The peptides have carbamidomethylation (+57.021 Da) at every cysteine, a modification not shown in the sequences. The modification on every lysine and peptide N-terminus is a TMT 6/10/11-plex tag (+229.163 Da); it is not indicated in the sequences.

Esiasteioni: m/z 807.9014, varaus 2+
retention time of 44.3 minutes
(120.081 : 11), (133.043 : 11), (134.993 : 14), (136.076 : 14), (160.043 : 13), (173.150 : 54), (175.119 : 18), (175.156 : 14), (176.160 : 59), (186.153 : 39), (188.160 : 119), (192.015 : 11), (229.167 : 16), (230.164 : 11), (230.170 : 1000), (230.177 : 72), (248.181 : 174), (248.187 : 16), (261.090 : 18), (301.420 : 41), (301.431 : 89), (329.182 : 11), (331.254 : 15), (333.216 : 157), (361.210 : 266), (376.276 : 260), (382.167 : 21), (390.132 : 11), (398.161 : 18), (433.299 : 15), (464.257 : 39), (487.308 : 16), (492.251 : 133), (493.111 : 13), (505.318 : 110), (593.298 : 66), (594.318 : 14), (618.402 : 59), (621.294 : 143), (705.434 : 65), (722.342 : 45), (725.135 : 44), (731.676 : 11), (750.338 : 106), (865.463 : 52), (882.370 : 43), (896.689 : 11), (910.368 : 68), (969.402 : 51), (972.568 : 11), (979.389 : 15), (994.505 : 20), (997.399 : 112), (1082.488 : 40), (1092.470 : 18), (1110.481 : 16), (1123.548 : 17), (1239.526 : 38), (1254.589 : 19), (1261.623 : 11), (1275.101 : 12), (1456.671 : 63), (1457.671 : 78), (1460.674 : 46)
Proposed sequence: MMEECSLEK
Probability: 99%
Chemical formula: C61[13C]8H117N13[15N]2O22S3 | Monoisotopic mass: 1613.7869 Da | Mass error: +0.8 ppm | Share of listed intensity explained: 72% | Bond coverage: 8 of 8 | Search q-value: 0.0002 | Precursor neutral mass: 1613.788 Da | Stretches of unproven order: none
Matched peaks: 133.043 -> Imm-C(cam), 230.170 -> whole tag, 261.090 -> int. ME, 333.216 -> a1, 361.210 -> b1, 376.276 -> y1, 390.132 -> int. MEE, 464.257 -> a2, 487.308 -> y2-H2O, 492.251 -> b2, 505.318 -> y2, 593.298 -> a3, 618.402 -> y3, 621.294 -> b3, 705.434 -> y4, 722.342 -> a4, 750.338 -> b4, 865.463 -> y5, 882.370 -> a5, 910.368 -> b5, 969.402 -> a6, 979.389 -> b6-H2O, 994.505 -> y6, 997.399 -> b6, 1082.488 -> a7, 1092.470 -> b7-H2O, 1110.481 -> b7, 1123.548 -> y7, 1239.526 -> b8, 1254.589 -> y8

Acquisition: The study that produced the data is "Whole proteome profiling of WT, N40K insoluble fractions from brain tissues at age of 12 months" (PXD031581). Species sampled: Mus musculus. The proteins underwent trypsin digestion. Peptides were fragmented with HCD and the spectra were recorded on Q Exactive HF.